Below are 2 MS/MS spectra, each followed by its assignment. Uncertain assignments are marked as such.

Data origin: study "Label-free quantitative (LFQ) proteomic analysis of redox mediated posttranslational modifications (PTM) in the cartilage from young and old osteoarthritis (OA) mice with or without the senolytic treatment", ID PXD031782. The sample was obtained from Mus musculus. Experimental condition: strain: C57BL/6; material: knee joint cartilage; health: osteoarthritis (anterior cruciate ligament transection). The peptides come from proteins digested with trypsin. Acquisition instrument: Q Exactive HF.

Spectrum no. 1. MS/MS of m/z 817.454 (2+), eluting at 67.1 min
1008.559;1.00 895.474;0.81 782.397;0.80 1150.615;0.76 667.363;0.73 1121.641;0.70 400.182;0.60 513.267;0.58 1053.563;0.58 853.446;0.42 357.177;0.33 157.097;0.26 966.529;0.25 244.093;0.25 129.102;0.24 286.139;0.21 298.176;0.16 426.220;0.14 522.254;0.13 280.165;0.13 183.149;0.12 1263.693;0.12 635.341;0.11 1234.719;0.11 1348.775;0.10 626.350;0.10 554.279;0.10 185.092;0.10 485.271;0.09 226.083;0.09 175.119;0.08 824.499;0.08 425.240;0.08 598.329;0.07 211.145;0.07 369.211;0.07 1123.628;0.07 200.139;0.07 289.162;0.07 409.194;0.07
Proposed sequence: [+43.0058]-LENLLLLDLQHNR [0.90]
Protein's organism: Mus musculus | Observed mass: 1632.893 Da
What each peak is:
a1	129.102
b1	157.097
y1	175.119
internal EN-H2O	226.083
internal EN	244.093
b2	286.139
y2	289.162
internal ENL	357.177
b3	400.182
y3-NH3	409.194
y3	426.220
a4	485.271
b4	513.267
y4	554.279
b5	626.350
y5	667.363
y6	782.397
y7	895.474
y8	1008.559
y9	1121.641
y10	1234.719
y11	1348.775

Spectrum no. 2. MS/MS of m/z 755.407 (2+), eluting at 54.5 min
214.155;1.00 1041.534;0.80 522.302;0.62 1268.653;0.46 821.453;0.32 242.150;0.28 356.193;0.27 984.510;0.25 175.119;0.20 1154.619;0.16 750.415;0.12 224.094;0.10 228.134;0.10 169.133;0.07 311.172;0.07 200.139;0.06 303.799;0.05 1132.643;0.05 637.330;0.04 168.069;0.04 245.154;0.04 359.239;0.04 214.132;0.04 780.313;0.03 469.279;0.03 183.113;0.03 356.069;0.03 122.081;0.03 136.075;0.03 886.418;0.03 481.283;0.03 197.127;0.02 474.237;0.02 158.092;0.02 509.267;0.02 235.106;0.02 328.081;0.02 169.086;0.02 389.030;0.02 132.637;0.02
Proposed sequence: [+57.0215]-ALNLGYALDYALR [0.60]; else anything else [0.40]
Observed mass: 1508.799 Da
What each peak is:
imm. Y	136.075
y1-NH3	158.092
y1	175.119
internal LN-CO	200.139
a2	214.155
internal LN	228.134
internal YA	235.106
b2	242.150
b3	356.193
y3	359.239
b4	469.279
b5-NH3	509.267
y4	522.302
y5	637.330
y6	750.415
y7	821.453
y8	984.510
y9	1041.534
y10	1154.619
y11	1268.653